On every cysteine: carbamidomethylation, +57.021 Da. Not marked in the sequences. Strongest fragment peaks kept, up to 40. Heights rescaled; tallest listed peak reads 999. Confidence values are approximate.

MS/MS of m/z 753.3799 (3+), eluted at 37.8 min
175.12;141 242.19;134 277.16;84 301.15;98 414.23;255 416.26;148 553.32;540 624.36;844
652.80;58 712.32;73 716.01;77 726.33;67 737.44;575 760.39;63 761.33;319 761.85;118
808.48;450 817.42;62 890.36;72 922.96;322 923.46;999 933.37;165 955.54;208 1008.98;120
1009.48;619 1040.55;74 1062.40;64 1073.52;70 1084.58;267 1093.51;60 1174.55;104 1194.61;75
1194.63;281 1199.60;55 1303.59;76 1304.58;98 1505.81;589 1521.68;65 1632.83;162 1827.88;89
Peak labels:
  175.12 y1 +R
  416.26 y3 +QL
  553.32 y4 +H
  277.16 y4++
  624.36 y5 +A
  737.44 y6 +L
  808.48 y7 +A
  955.54 y8 +F
  1084.58 y9 +E
  1199.60 y10 +D
  1632.83 y13 +RNY
  922.96 y15++ +PD
  1008.98 y17++ +GD
  242.19 b2 +LK
  414.23 b4 +GD
  1174.55 b10
  1303.59 b11 +E
  1827.88 y15-NH3
  301.15 KGD internal
Top hit: LKGDPDRNYDEFALAHQLR
Assignment confidence: 99%
Not ruled out: none
Formula: C99H152N30O31; Theoretical neutral mass: 2257.1240 Da; Bonds covered: 12 of 18; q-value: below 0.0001; Source protein: Glutamate decarboxylase (SMACR_12755, A0A8S8ZNC3); Order not fixed by the main ion series: L1-K2, G3-D4, P5-D6, R7-Y9, Q17-L18

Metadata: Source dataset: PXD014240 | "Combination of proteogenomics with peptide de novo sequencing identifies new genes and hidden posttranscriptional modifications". Sample species: Sordaria macrospora. Experimental condition: strain: R19027 (wild type); genotype: wild type; genome: PRJNA391581; material: mycelium; time: 7 days; medium: BMM liquid medium; method: trypsin digestion, pH 8. Digestion enzyme: trypsin.